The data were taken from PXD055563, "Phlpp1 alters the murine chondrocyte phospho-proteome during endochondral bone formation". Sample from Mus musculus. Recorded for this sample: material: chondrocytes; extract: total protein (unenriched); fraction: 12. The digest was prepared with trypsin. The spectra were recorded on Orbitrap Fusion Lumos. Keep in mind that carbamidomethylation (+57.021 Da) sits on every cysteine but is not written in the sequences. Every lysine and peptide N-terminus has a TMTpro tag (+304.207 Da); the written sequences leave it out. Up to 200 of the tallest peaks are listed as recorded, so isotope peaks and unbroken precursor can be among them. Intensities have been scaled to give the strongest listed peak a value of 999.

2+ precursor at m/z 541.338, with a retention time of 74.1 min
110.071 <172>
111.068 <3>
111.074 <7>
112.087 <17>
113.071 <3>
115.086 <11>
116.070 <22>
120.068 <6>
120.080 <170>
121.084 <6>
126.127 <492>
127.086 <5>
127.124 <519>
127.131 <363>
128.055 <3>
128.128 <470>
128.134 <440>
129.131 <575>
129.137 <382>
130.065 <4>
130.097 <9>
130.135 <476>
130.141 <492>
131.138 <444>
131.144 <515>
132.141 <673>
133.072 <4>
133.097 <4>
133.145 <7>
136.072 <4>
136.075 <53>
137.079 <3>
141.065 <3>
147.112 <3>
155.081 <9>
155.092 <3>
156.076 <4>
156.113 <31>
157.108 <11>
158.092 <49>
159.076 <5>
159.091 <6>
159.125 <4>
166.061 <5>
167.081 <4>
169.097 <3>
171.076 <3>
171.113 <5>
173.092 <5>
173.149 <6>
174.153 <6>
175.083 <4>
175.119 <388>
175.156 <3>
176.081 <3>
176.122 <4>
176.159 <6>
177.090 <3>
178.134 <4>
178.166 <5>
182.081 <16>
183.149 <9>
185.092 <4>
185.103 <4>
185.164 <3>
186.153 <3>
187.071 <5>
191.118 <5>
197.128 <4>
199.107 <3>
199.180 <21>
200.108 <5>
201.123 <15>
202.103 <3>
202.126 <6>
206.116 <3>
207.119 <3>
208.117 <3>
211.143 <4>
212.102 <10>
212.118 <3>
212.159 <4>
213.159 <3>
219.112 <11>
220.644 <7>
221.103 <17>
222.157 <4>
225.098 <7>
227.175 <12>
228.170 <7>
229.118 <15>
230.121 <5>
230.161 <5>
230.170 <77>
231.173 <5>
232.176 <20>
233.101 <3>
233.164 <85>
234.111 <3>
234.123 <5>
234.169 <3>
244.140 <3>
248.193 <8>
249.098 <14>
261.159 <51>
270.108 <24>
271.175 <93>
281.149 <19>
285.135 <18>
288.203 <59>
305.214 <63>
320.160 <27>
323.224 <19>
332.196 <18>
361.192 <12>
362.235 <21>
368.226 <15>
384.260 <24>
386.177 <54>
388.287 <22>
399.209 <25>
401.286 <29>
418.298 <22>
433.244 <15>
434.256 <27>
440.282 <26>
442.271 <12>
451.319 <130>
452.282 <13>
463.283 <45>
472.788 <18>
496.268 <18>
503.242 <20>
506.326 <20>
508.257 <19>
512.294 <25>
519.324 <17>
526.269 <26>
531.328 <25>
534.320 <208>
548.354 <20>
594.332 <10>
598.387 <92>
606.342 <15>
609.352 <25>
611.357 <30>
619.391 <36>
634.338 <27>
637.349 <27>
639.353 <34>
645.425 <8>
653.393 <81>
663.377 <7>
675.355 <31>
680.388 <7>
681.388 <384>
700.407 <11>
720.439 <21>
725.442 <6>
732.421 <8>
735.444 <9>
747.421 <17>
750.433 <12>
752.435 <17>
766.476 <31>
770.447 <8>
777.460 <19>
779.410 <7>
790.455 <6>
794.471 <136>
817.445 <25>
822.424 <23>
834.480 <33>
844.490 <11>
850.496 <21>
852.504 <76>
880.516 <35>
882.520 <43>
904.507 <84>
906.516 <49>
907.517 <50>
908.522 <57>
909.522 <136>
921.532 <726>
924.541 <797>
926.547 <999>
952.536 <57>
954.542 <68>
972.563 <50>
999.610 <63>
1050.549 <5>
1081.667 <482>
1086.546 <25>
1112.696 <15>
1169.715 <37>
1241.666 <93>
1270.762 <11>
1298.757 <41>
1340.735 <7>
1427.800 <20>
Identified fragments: 175.12 [y1 +R] | 288.20 [y2 +I] | 401.29 [y3 +I] | 548.35 [y4 +F] | 619.39 [y5 +A] | 720.44 [y6 +T] | 362.24 [b1 +G] | 463.28 [b2 +T] | 534.32 [b3 +A] | 681.39 [b4 +F] | 794.47 [b5 +I] | 157.11 [y1-18] | 158.09 [y1-17] | 271.18 [y2-17] | 384.26 [y3-17] | 531.33 [y4-17] | 663.38 [b4-18] | 506.33 [a3] | 653.39 [a4] | 766.48 [a5] | 1081.67 [parent] | 320.16 [int. TAF] | 332.20 [int. AFI] | 433.24 [int. TAFI] | 112.09 [immonium R-17] | 120.08 [immonium F] | 305.21 [whole tag] | 126.13 [reporter] | 127.12 [reporter] | 127.13 [reporter] | 128.13 [reporter] | 128.13 [reporter] | 129.13 [reporter] | 129.14 [reporter] | 130.14 [reporter] | 130.14 [reporter] | 131.14 [reporter] | 131.14 [reporter] | 132.14 [reporter] | 133.15 [reporter] | 121.08 [immonium F iso1] | 176.12 [y1 iso1]
Rank 1: GTAFIIR
Confidence in the match: 99%
Other contenders: none found
Calculated monoisotopic mass: 1080.6616 Da
Share of listed intensity explained: 60%
Bond coverage: 6 of 6
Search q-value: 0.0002
Source protein: Cation-independent mannose-6-phosphate receptor (Igf2r, Q07113)
Protein positions: 1026-1032
Probably co-isolated: FKDLGEEHFK (4+, m/z 541.32): 451.32 [y1] | 598.39 [y2] | 735.44 [y3] | 999.61 [b3] | 1050.55 [y6] | 1112.70 [b4] | 1169.72 [b5] | 1298.76 [b6] | 1427.80 [b7]